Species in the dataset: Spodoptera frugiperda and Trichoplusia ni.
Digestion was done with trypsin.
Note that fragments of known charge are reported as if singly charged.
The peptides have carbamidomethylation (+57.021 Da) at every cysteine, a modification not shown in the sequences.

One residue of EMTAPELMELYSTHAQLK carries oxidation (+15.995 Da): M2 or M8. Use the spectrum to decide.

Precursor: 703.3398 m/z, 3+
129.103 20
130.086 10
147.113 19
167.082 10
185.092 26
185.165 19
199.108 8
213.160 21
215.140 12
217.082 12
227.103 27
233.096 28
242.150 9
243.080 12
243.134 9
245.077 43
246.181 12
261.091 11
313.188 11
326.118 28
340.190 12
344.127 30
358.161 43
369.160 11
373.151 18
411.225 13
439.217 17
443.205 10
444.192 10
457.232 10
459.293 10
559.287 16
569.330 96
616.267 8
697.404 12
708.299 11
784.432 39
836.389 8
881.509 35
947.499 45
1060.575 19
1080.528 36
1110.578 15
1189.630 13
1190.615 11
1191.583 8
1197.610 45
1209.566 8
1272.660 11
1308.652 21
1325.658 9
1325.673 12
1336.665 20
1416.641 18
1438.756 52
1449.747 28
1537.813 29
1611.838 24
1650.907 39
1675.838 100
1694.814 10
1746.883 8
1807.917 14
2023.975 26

M8 carries the modification: EMTAPELM(ox)ELYSTHAQLK. A modification at M8 accounts for y11 at 1336.665, y12 at 1449.747 and y14 at 1675.838, whereas one at M2 does not.

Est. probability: 99%
Labelled peaks: 1675.838 y14, 947.499 y8, 784.432 y7, 344.127 b3-18, 233.096 a2, 1449.747 y12, 1611.838 y14-64, 129.103 y1-18, 1336.665 y11, 147.113 y1, 1060.575 y9, 1189.630 y10, 411.225 int(APEL), 340.190 int(PEL), 697.404 y6, 243.080 b2-18, 313.188 int(AQL), 1272.660 y11-64, 261.091 b2, 459.293 y4, 130.086 y1-17, 616.267 int(PELM(ox)E), 1746.883 y15